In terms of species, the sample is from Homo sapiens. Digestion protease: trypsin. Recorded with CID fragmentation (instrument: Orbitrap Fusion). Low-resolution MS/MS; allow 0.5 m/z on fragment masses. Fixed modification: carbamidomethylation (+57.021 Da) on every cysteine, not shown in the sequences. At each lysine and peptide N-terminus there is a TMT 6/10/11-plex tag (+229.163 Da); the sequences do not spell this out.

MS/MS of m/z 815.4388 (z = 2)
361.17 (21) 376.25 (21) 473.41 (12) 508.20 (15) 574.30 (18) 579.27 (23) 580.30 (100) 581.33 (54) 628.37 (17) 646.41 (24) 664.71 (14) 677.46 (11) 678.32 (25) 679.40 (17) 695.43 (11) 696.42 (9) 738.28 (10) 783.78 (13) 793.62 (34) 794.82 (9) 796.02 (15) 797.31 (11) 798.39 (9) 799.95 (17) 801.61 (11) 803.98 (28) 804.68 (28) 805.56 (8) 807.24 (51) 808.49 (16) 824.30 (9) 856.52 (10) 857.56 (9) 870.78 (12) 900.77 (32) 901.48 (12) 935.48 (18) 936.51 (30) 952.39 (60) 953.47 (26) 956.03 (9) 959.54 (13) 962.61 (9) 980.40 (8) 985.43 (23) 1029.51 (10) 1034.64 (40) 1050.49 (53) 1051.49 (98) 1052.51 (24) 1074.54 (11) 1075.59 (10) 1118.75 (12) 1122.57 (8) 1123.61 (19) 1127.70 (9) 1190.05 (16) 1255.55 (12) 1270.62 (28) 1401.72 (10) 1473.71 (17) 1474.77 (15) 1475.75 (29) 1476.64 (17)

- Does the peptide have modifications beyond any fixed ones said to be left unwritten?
  No, none.

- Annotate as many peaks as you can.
  376.25 y1 +K, 580.30 y3 +GF, 695.43 y4 +D, 952.39 y6 +EQ, 1051.49 y7 +V, 1122.57 y8 +A, 361.17 b1 +M, 508.20 b2 +F, 579.27 b3 +A, 678.32 b4 +V, 935.48 b6 +EQ, 1050.49 b7 +D, 953.47 y6 M+1, 1052.51 y7 M+1

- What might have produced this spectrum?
  MFAVEQDGFK - secure, 99%

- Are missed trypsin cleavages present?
  Zero missed sites.

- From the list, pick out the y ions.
  y1, y3, y4, y6, y7 and y8.

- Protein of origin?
  Nidogen-1 (NID1, P14543), residues 497 to 506.